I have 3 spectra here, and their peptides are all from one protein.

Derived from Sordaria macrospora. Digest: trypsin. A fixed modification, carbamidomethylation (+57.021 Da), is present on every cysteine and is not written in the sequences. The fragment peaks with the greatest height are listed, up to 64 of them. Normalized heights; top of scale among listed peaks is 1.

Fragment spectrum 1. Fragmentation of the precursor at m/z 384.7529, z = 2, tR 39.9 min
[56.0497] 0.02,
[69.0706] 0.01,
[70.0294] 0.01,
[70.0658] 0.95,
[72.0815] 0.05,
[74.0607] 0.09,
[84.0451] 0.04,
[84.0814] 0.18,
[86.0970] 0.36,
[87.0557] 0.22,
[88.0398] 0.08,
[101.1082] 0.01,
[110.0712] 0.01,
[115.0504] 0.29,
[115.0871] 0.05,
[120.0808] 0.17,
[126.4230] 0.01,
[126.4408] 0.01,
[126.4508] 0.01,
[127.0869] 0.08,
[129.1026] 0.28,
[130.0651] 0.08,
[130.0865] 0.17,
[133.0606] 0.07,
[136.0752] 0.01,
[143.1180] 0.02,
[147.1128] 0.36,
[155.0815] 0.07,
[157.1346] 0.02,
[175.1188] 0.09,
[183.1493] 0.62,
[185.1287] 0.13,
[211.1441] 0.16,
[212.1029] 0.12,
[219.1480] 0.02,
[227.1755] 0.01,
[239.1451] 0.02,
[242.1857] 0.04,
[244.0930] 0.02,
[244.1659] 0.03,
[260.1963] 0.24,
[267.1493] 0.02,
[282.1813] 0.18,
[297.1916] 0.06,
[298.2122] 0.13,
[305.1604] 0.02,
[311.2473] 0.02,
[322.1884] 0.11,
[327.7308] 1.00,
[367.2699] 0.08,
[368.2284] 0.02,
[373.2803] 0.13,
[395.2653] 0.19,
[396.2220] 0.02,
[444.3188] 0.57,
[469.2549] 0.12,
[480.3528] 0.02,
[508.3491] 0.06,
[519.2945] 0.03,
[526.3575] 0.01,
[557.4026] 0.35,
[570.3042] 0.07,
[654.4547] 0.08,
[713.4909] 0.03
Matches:
  GGPIALLK - confident, 99%
Assigned peaks:
70.0658  imm(P)
84.0814  imm(K-NH3)
86.0970  imm(L/I)
87.0557  a2
101.1082  imm(K)
115.0504  b2
127.0869  internal GP-CO
129.1026  y1-H2O
130.0865  y1-NH3
147.1128  y1
155.0815  internal GP
157.1346  internal IA-CO
183.1493  internal PI-CO
185.1287  internal IA
211.1441  internal PI
212.1029  b3
227.1755  internal LL
242.1857  y2-H2O
260.1963  y2
282.1813  internal PIA
298.2122  internal IAL
327.7308  y6(2+)
368.2284  a5
373.2803  y3
395.2653  internal PIAL
396.2220  b5
444.3188  y4
508.3491  internal PIALL
557.4026  y5
654.4547  y6

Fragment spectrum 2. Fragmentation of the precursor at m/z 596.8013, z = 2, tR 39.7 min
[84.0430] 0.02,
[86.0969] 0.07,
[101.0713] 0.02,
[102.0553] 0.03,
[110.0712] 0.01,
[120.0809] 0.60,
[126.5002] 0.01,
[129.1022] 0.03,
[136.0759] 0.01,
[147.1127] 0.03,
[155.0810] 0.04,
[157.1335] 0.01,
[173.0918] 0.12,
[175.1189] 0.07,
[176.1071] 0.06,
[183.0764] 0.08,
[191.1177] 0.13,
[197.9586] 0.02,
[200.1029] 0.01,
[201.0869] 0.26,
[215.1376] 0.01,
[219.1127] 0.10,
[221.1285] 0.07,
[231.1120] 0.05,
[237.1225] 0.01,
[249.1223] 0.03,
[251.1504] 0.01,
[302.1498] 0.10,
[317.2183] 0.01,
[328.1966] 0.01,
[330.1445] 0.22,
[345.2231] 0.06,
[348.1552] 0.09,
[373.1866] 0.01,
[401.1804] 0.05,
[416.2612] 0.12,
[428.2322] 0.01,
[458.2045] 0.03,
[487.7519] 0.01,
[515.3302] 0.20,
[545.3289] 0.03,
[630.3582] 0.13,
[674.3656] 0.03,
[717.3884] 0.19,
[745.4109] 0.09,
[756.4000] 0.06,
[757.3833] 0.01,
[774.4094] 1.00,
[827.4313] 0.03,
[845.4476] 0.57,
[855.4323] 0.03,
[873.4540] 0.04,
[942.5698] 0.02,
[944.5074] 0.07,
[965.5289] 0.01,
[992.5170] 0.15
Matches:
  EAFAGSDVAGLR - confident, 99%
Assigned peaks:
84.0430  imm(E-H2O)
86.0969  imm(L/I)
102.0553  a1
120.0809  imm(F)
173.0918  a2
175.1189  y1
183.0764  b2-H2O
191.1177  internal AF-CO
201.0869  b2
219.1127  internal AF
328.1966  y3-NH3
330.1445  b3-H2O
345.2231  y3
348.1552  b3
401.1804  b4-H2O
416.2612  y4
458.2045  b5-H2O
487.7519  y10-H2O(2+)
515.3302  y5
630.3582  y6
717.3884  y7
756.4000  y8-H2O
757.3833  y8-NH3
774.4094  y8
827.4313  y9-H2O
845.4476  y9
992.5170  y10

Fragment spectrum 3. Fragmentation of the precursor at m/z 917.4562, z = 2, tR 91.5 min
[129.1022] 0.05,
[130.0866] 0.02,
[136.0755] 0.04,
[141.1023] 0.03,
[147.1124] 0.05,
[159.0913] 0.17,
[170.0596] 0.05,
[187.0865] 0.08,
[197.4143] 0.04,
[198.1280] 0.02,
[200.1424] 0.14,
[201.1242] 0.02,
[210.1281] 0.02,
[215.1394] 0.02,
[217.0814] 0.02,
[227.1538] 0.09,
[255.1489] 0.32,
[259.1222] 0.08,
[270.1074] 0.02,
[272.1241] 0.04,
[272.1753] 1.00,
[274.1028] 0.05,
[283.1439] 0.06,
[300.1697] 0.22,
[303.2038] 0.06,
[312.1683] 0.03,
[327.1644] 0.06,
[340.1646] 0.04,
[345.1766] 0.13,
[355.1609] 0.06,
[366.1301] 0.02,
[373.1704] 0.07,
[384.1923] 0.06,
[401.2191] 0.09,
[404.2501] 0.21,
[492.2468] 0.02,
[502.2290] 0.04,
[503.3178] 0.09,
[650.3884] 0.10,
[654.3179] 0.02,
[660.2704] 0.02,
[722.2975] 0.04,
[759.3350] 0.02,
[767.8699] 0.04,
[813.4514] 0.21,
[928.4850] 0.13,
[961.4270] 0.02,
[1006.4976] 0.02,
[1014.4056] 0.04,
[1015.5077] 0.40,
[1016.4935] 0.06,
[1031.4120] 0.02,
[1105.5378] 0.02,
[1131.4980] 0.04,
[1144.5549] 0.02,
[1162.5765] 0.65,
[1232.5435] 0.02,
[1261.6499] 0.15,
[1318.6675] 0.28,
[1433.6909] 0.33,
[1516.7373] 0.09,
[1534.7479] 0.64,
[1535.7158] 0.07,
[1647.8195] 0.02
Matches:
  WITN(deam)GVFSDYFVTGVK - confident, 99%
Assigned peaks:
129.1022  y1-H2O
130.0866  y1-NH3
136.0755  imm(Y)
147.1124  y1
159.0913  imm(W)
201.1242  internal VT
215.1394  internal IT
217.0814  internal TN(deam)
272.1241  internal N(deam)GV
272.1753  a2
274.1028  internal TN(deam)G
300.1697  b2
303.2038  y3
366.1301  internal SDY
373.1704  internal TN(deam)GV
401.2191  b3
404.2501  y4
503.3178  y5
650.3884  y6
654.3179  b6-H2O
767.8699  y14(2+)
813.4514  y7
928.4850  y8
1015.5077  y9
1144.5549  y10-H2O
1162.5765  y10
1261.6499  y11
1318.6675  y12
1433.6909  y13
1516.7373  y14-H2O
1534.7479  y14
1647.8195  y15

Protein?
Cytochrome b5 heme-binding domain-containing protein (SMACR_05553, A0A8S9A050).

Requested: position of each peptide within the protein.
EAFAGSDVAGLR (256-267), WITNGVFSDYFVTGVK (287-302), GGPIALLK (443-450).

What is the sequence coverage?
7% of the protein: 36 of 519 residues.